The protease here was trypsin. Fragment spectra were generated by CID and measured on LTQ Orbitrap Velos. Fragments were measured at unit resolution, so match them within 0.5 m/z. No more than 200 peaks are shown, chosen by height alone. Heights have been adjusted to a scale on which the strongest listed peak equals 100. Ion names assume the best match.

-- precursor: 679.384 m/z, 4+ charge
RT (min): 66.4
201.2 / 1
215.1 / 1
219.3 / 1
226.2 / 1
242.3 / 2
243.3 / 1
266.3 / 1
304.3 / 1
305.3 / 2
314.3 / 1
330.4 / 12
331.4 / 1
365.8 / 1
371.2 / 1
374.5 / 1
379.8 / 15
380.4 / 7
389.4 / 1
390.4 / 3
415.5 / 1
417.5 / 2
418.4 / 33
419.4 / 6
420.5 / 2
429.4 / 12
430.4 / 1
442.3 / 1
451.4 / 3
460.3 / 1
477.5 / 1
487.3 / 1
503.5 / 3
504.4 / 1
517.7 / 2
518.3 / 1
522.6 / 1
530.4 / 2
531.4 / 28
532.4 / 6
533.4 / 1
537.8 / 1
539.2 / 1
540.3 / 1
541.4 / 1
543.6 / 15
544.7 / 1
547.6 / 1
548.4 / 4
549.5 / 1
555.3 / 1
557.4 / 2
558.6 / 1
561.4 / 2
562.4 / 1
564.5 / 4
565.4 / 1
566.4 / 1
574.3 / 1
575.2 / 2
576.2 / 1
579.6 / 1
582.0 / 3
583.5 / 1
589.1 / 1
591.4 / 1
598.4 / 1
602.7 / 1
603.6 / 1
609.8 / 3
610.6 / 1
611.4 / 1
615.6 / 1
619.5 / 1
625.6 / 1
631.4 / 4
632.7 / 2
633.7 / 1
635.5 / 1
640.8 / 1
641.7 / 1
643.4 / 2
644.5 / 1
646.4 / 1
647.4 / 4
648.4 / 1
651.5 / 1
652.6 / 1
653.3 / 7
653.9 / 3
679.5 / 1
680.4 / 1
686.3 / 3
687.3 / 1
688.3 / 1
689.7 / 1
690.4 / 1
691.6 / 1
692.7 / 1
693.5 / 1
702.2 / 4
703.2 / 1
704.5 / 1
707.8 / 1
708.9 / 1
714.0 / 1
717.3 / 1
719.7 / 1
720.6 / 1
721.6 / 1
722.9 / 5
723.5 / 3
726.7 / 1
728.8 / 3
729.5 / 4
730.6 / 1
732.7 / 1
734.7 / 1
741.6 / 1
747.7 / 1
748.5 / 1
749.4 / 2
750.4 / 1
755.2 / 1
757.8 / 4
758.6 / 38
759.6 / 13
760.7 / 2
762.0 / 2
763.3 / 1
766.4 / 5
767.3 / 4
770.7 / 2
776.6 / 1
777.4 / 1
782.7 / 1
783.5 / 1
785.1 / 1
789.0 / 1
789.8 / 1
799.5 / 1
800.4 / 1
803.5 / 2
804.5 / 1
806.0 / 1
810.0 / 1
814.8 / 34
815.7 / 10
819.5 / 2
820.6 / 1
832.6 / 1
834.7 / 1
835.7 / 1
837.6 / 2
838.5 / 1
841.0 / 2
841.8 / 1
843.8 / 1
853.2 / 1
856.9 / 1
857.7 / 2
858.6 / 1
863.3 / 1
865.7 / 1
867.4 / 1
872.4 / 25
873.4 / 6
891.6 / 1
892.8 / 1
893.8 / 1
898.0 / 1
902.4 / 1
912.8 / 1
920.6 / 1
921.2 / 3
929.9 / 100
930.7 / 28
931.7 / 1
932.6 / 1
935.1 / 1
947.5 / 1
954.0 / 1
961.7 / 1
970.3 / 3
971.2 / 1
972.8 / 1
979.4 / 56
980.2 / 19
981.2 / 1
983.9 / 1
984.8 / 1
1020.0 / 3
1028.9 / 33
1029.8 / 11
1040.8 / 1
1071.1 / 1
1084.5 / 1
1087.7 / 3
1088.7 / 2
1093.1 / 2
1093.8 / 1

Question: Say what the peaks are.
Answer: [(929.9, "y16^2"), (979.4, "y17^2"), (758.6, "b4"), (814.8, "y14^2"), (1028.9, "y18^2"), (418.4, "b1"), (531.4, "b2"), (872.4, "y15^2"), (543.6, "y14^3"), (379.8, "b4^2"), (759.6, "b4 M+1"), (429.4, "b5^2"), (330.4, "b3^2"), (419.4, "b1 M+1"), (532.4, "b2 M+1"), (702.2, "y12^2"), (1087.7, "b7"), (390.4, "a1"), (1088.7, "b7 M+1"), (857.7, "b5"), (858.6, "b5 M+1")]

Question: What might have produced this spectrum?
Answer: (+304.21)-LLQVVDDPQALAIFLRDEQAR
Certainty: 99%

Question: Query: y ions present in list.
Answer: y12, y14, y15, y16, y17 and y18.

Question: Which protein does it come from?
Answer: Glutamate-rich WD repeat-containing protein 1 (Grwd1, Q5XI13, Rattus norvegicus), residues 182 to 202 (not unique: other genes encoding it, 1).